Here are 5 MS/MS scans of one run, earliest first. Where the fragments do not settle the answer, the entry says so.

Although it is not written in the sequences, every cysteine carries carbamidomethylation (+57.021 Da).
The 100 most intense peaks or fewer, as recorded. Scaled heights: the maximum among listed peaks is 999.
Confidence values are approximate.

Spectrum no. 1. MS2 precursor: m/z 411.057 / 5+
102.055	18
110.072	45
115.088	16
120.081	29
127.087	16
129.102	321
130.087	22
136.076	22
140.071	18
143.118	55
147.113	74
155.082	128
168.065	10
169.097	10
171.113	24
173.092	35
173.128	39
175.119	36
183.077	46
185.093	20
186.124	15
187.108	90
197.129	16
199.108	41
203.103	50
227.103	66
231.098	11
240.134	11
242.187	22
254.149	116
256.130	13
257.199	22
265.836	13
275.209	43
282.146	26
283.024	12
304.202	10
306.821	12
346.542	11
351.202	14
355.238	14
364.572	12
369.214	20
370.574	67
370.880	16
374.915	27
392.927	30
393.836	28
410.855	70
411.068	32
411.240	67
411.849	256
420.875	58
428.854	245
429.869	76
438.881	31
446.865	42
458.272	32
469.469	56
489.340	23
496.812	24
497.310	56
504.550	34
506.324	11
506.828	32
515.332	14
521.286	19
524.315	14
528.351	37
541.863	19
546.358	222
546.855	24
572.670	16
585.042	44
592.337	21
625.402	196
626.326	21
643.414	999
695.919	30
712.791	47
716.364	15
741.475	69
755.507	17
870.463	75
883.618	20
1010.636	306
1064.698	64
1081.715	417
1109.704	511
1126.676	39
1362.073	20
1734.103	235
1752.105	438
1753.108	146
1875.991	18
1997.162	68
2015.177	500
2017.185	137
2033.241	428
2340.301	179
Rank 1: EAVPEKKKKVATVPGTLKK
Certainty: highly likely, 90%
Organism: Mus musculus
Measured neutral mass: 2050.249 Da
Order taken from the database: E1-V3, P4-V13, T16-L17
Assigned peaks:
- a1, 102.055
- y1-18, 129.102
- y1-17, 130.087
- y1, 147.113
- a2, 173.092
- b2-18, 183.077
- internal VPG, 254.149
- internal PGT, 256.130
- y2-18, 257.199
- y2, 275.209
- b3-18, 282.146
- internal ATVP, 369.214
- y4, 489.340
- internal PGTLK, 497.310
- y5-18, 528.351
- y5, 546.358
- y6-18, 625.402
- y6, 643.414
- b13-18^2+, 695.919
- y16-18, 1734.103
- y16, 1752.105
- y16 iso1, 1753.108

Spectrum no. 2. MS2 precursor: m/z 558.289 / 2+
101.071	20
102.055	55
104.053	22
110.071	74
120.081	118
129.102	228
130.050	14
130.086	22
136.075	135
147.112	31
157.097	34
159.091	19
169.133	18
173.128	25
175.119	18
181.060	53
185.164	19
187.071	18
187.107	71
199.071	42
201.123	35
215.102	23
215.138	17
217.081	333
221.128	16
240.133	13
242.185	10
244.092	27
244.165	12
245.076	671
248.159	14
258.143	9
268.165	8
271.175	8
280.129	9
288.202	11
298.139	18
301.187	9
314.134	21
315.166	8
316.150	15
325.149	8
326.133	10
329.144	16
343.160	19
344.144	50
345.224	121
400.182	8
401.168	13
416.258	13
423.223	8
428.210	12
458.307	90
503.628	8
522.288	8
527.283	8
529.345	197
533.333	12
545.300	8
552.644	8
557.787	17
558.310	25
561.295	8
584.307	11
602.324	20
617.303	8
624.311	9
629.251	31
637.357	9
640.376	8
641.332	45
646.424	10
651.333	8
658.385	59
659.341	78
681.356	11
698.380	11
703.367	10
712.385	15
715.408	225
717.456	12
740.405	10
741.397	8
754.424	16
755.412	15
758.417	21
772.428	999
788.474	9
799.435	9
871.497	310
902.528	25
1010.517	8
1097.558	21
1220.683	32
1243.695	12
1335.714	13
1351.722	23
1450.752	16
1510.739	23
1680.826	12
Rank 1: DEVGGEALGRL
Certainty: almost certain, 99%
Measured neutral mass: 1114.563 Da
Order taken from the database: D1-E2, R10-L11
Assigned peaks:
- immonium E, 102.055
- internal VG-28, 129.102
- internal VG, 157.097
- internal GE, 187.071
- a2, 217.081
- internal GGE, 244.092
- b2, 245.076
- y2-17, 271.175
- y2, 288.202
- a3, 316.150
- b3-18, 326.133
- internal EVGG, 343.160
- b3, 344.144
- y3, 345.224
- b4, 401.168
- y4, 458.307
- y5, 529.345
- y6-18, 640.376
- y6, 658.385
- y7-17, 698.380
- y7, 715.408
- y8-18, 754.424
- y8, 772.428
- y9, 871.497

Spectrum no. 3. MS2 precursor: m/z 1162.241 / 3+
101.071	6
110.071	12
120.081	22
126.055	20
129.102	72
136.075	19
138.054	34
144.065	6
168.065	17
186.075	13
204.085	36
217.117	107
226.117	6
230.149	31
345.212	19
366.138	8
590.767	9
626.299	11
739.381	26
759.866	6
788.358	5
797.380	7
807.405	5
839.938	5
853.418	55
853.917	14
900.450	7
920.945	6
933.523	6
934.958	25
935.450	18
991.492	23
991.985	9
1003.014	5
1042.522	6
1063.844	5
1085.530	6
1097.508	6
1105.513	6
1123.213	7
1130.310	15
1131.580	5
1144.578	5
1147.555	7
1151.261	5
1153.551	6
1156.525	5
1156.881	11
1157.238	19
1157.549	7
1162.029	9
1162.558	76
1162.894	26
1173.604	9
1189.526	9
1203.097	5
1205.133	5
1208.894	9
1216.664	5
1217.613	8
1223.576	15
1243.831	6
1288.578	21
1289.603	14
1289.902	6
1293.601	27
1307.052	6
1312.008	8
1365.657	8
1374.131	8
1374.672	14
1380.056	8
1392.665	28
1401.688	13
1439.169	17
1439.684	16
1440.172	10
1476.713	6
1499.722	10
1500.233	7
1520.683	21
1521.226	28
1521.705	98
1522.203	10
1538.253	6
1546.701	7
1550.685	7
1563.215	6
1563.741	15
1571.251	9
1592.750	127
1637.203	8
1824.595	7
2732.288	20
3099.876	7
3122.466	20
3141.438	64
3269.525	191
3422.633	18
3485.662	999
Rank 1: unidentified
Measured neutral mass: 3483.701 Da

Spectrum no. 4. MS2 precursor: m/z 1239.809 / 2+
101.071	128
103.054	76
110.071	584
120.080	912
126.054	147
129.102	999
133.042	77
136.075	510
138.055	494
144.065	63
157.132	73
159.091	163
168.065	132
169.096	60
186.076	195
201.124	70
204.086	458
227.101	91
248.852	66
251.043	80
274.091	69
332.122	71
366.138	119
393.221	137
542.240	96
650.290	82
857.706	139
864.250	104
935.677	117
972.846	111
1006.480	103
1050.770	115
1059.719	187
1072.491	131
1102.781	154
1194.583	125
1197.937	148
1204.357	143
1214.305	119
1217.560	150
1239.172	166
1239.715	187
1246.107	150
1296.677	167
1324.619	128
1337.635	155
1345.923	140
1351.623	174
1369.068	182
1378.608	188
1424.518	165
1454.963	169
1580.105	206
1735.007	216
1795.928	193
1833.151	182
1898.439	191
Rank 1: no confident match
Measured neutral mass: 2477.603 Da

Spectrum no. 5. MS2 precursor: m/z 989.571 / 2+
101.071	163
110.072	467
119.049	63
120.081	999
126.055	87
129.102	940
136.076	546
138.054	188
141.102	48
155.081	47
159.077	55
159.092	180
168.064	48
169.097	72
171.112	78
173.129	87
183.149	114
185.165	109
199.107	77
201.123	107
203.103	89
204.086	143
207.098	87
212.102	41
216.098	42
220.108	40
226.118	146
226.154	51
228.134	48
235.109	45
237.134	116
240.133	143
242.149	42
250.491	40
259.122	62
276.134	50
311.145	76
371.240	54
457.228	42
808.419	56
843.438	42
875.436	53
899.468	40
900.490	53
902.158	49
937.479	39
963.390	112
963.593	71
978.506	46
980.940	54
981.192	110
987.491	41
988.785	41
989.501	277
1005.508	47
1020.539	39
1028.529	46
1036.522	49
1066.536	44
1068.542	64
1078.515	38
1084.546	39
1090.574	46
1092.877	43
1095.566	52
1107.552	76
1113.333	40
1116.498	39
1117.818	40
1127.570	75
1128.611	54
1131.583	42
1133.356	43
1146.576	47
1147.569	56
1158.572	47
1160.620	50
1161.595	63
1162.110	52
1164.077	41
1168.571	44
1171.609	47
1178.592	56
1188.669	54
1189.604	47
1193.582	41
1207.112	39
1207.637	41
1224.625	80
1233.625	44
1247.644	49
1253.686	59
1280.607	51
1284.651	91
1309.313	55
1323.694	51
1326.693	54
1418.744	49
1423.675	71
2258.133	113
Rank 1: no reliable match
Measured neutral mass: 1977.127 Da

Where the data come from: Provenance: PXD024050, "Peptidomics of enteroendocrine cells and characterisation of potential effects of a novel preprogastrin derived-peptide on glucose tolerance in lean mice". Biological source: Mus musculus. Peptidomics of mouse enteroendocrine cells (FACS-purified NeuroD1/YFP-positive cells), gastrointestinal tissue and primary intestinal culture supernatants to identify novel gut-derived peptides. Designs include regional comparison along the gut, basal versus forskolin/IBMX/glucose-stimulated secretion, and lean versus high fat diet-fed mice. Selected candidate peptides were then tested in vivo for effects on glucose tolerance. Proteolytic digestion was not part of the sample preparation. Source instrument: Q Exactive.